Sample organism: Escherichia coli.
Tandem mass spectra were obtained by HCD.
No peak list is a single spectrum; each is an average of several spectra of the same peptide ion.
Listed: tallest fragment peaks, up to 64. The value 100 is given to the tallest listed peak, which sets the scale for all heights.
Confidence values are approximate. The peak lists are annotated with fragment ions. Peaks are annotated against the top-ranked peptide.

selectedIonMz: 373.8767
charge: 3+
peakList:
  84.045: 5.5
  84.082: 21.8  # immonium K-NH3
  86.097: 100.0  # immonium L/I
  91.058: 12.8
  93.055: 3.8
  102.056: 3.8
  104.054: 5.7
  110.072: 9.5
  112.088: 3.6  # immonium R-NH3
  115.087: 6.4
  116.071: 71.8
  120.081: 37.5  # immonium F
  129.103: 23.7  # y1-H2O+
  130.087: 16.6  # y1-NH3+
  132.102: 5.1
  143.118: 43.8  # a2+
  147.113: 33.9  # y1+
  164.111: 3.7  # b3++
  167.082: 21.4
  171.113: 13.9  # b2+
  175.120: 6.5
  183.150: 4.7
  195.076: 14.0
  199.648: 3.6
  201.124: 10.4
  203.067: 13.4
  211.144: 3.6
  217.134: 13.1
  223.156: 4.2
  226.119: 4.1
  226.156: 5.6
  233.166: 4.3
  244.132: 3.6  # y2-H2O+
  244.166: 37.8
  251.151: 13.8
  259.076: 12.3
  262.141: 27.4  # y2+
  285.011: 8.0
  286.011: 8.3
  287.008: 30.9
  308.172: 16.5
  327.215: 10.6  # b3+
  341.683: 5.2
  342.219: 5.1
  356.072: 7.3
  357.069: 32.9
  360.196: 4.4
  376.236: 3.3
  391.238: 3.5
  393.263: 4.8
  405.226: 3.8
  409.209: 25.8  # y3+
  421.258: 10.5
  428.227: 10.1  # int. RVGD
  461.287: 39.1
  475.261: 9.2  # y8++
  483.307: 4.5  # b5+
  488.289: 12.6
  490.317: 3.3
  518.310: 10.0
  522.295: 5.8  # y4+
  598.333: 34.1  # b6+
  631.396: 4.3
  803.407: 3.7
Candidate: GLRVGDLFDK (99%)
Modifications: none | Chemical formula: C50H82N14O15 | Matched intensity: 46% | Bond coverage: 7 of 9 | Taxon: Escherichia coli